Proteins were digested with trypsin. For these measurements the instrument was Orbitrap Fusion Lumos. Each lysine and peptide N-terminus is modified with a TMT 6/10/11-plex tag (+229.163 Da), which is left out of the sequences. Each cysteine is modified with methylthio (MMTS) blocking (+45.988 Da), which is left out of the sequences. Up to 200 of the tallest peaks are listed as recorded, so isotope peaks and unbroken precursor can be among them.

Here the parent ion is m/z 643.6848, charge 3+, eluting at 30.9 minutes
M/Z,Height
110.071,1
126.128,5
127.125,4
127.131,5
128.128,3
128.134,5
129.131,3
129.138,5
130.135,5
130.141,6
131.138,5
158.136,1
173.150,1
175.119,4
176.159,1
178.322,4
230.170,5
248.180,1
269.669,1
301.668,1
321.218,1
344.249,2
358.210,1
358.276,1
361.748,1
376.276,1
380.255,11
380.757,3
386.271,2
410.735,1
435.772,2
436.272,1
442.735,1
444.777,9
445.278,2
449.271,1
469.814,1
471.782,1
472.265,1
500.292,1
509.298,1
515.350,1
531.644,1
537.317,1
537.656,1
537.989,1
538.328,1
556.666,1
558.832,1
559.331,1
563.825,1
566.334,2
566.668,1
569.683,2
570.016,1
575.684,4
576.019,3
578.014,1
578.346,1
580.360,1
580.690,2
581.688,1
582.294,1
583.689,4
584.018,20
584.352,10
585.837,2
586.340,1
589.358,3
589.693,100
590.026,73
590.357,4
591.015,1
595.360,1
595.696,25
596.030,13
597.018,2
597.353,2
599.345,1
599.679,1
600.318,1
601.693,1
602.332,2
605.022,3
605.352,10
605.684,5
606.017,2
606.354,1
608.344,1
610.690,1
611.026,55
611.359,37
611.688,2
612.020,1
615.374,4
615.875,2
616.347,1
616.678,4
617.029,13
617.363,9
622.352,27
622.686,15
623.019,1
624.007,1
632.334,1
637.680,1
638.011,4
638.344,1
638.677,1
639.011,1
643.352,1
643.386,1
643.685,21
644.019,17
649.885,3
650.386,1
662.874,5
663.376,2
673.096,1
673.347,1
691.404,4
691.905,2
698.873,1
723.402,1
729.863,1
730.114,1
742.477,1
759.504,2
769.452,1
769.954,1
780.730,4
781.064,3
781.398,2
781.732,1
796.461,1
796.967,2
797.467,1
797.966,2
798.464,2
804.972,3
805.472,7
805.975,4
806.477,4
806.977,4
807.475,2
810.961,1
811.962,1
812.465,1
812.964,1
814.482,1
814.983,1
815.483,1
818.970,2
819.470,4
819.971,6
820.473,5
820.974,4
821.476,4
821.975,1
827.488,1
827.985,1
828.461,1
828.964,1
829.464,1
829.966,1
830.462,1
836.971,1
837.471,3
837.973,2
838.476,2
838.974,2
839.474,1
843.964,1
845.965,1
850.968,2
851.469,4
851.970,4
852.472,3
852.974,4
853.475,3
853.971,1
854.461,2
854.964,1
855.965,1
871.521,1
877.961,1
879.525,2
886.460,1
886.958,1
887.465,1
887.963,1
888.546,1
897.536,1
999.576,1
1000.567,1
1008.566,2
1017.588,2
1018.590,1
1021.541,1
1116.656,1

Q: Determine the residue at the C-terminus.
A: Arginine (R)

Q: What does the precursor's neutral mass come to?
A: 1928.033 Da, found by subtracting 1.00728 from the m/z and multiplying the difference by 3.

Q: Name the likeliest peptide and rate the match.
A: {"RM[Oxidation]S[Phospho]LVEEGAVKR": "secure"}

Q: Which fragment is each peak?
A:
- 611.026: parent-H3PO4+++
- 611.359: parent-H3PO4+++ isotope
- 622.352: parent-CH4SO+++
- 643.685: parent+++
- 644.019: parent+++ isotope
- 622.686: parent-CH4SO+++ isotope
- 380.255: y5++
- 444.777: y6++
- 130.141: reporter
- 131.138: reporter
- 126.128: reporter
- 129.138: reporter
- 128.134: reporter
- 130.135: reporter
- 230.170: intact tag
- 127.131: reporter
- 615.374: y9++
- 127.125: reporter
- 175.119: y1
- 638.011: parent-NH3+++
- 129.131: reporter
- 128.128: reporter
- 380.757: y5++ isotope
- 649.885: y10-H3PO4++
- 445.278: y6++ isotope
- 386.271: b1
- 615.875: y9++ isotope
- 435.772: y6-H2O++
- 1017.588: y7
- 759.504: y5
- 602.332: b3-H3PO4
- 611.688: parent-H3PO4+++ 2nd isotope
- 637.680: parent-H2O+++
- 358.276: a1
- 301.668: b3-H3PO4++
- 509.298: y7++
- 515.350: y2-NH3
- 650.386: y10-H3PO4++ isotope
- 638.344: parent-NH3+++ isotope
- 888.546: y6
- 358.210: b4-H3PO4++
- 638.677: parent-NH3+++ 2nd isotope
- 1116.656: y8
- 558.832: y8++
- 723.402: y11-H3PO4++
- 999.576: y7-H2O
- 814.482: b5-H3PO4
- 639.011: parent-NH3+++ 3rd isotope
- 698.873: y10++
- 612.020: parent-H3PO4+++ 3rd isotope
- 1000.567: y7-NH3
- 815.483: b5-H3PO4 isotope
- 877.961: b11++
- 742.477: y5-NH3
- 623.019: parent-CH4SO+++ 2nd isotope
- 871.521: y6-NH3
- 436.272: y6-H2O++ isotope
- 559.331: y8++ isotope
- 472.265: b6-H3PO4++
- 500.292: y7-H2O++
- 1018.590: y7 isotope